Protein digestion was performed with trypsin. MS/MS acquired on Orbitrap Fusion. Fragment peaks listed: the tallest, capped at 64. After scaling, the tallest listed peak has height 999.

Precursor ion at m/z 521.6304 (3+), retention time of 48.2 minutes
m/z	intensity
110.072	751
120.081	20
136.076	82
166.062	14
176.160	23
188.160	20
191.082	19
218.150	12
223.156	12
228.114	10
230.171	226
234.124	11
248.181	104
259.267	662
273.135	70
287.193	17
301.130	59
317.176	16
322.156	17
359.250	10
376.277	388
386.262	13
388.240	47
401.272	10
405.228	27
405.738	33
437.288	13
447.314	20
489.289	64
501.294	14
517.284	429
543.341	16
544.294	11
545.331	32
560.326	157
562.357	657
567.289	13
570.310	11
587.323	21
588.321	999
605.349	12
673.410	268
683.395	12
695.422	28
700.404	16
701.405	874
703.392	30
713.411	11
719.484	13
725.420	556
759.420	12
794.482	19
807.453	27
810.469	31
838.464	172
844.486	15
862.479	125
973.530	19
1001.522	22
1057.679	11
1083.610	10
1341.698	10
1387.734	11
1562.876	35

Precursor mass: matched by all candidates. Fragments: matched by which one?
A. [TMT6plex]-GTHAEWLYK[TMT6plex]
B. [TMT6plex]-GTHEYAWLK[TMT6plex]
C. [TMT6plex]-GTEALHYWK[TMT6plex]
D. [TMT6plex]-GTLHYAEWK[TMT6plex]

Answer C: [TMT6plex]-GTEALHYWK[TMT6plex]. Number of matched b and y ions: 4 for A, 4 for B, 11 for C and 6 for D.

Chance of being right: 0.99
Peak annotations: [(588.321, "b4+"), (701.405, "b5+"), (110.072, "imm H"), (562.357, "y2+"), (725.420, "y3+"), (517.284, "b3+"), (376.277, "y1+"), (673.410, "a5+"), (230.171, "whole tag"), (838.464, "b6+"), (560.326, "a4+"), (862.479, "y4+"), (136.076, "imm Y"), (273.135, "int. HY-CO"), (489.289, "a3+"), (301.130, "int. HY"), (388.240, "b2+"), (1562.876, "prec+"), (545.331, "y2-NH3+"), (810.469, "a6+"), (1001.522, "b7+"), (973.530, "a7+"), (287.193, "b1+"), (683.395, "b5-H2O+"), (570.310, "b4-H2O+"), (359.250, "y1-NH3+")]